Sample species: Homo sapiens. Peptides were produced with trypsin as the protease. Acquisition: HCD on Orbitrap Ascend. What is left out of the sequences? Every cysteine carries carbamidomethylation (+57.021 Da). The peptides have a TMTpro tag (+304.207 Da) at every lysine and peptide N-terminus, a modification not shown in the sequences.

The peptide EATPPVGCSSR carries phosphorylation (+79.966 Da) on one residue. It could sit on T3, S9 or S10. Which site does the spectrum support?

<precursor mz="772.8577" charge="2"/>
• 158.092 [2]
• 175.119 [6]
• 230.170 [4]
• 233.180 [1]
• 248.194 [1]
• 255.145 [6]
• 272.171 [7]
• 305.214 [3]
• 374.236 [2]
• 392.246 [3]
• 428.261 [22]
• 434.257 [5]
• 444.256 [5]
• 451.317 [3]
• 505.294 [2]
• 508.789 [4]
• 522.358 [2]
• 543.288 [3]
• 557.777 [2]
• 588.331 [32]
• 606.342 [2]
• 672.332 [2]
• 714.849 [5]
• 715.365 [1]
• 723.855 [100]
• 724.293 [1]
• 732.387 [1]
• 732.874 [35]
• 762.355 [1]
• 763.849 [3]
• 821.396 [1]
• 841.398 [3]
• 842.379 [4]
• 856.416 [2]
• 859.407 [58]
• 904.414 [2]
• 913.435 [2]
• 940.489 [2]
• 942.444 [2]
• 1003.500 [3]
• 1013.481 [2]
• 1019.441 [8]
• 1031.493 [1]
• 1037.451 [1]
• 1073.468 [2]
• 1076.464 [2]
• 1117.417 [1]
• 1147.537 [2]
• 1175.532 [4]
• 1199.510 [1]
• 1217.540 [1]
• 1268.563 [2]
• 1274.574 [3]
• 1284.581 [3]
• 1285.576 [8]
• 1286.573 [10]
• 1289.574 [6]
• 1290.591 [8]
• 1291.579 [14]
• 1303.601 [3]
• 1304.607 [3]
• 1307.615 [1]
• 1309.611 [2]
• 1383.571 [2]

The site that agrees with y7 at 762.355 and y8 at 859.407 is T3 and not S9. The signal assigned to y7 at 762.355 and y8 at 859.407 is compatible with T3 and not with S10. Answer: T3 (EAT[Phospho]PPVGCSSR).

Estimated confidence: 99%
Annotation: 158.092 [y1-NH3], 175.119 [y1], 305.214 [intact tag], 434.257 [b1], 505.294 [b2], 588.331 [b3-H3PO4], 762.355 [y7], 763.849 [parent-H2O++], 841.398 [y8-H2O], 842.379 [y8-NH3], 859.407 [y8], 942.444 [y9-H3PO4], 1013.481 [y10-H3PO4]